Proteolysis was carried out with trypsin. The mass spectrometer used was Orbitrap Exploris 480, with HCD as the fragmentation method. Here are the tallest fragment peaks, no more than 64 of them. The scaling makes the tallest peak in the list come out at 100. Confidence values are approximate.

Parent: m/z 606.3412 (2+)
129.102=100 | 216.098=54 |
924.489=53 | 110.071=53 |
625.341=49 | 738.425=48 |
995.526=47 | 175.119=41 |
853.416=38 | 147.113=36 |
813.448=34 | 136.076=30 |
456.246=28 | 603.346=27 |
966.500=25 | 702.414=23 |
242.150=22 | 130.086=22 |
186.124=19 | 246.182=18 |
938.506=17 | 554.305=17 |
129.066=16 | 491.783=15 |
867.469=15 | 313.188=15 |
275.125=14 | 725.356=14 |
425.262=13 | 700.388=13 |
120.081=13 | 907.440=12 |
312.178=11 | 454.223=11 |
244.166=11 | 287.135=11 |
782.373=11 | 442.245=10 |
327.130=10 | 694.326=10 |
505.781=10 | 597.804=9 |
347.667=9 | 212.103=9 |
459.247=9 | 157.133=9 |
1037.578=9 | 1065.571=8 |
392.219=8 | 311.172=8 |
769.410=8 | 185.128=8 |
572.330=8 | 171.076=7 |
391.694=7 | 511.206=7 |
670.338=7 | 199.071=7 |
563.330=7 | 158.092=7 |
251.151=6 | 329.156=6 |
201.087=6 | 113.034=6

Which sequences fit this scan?
#1 RGDIPADGAIVK | 99%

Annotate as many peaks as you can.
147.113 is y1; 246.182 is y2; 329.156 is b3; 442.245 is b4; 725.356 is b7; 782.373 is b8; 391.694 is b8(2+); 853.416 is b9; 966.500 is b10; 1065.571 is b11; 129.102 is y1-H2O; 130.086 is y1-NH3; 938.506 is a10; 1037.578 is a11

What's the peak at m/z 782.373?
For m/z 782.373, the assignment is b8: the first 8 residues (RGDIPADG), charge 1+.

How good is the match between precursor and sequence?
Compared with the calculated m/z (606.3408), the error amounts to +0.7 ppm.

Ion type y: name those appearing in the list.
y1 and y2.

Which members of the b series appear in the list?
b3, b4, b7, b8, b9, b10 and b11.